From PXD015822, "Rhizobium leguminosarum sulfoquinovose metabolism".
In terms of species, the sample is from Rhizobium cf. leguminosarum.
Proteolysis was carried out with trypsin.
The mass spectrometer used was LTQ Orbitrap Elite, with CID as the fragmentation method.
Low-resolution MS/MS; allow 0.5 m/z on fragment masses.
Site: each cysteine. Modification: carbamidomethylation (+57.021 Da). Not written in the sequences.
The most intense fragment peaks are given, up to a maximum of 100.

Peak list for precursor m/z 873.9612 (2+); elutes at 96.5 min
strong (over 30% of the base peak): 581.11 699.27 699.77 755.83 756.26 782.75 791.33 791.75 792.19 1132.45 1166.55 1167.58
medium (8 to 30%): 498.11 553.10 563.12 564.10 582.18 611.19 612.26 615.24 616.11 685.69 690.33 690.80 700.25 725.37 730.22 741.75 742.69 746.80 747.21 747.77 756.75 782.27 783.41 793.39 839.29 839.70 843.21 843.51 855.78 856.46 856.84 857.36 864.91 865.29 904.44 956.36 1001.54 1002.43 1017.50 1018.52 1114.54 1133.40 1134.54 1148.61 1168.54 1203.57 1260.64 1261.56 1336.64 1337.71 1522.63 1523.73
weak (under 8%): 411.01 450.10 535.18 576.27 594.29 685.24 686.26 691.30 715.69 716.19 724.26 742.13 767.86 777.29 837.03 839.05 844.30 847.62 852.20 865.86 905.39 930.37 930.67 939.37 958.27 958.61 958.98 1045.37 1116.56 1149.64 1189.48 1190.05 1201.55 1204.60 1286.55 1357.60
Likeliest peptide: HSGEGIPLLLDAGHLAF (very strong)
Modifications: none
Formula: C80H123N21O23
Monoisotopic mass: 1745.9101 Da
Explained intensity: 47%
Bonds covered: 12 of 16
Precursor neutral mass: 1745.908 Da
Matched peaks: [(615.24, "y6"), (730.22, "y7"), (843.51, "y8"), (956.36, "y9"), (535.18, "y10^2"), (1166.55, "y11"), (1336.64, "y13"), (1522.63, "y15"), (411.01, "b4"), (581.11, "b6"), (791.33, "b8"), (904.44, "b9"), (1017.50, "b10"), (1132.45, "b11"), (1203.57, "b12"), (1260.64, "b13"), (699.77, "b14^2"), (755.83, "b15^2"), (1148.61, "y11-18"), (450.10, "b5-18"), (563.12, "b6-18"), (1114.54, "b11-18"), (864.91, "parent-18^2"), (564.10, "b6-18 13C"), (582.18, "b6 13C"), (616.11, "y6 13C"), (905.39, "b9 13C"), (1018.52, "b10 13C"), (1133.40, "b11 13C"), (1149.64, "y11-18 13C"), (1167.58, "y11 13C"), (1204.60, "b12 13C"), (1261.56, "b13 13C"), (1523.73, "y15 13C")]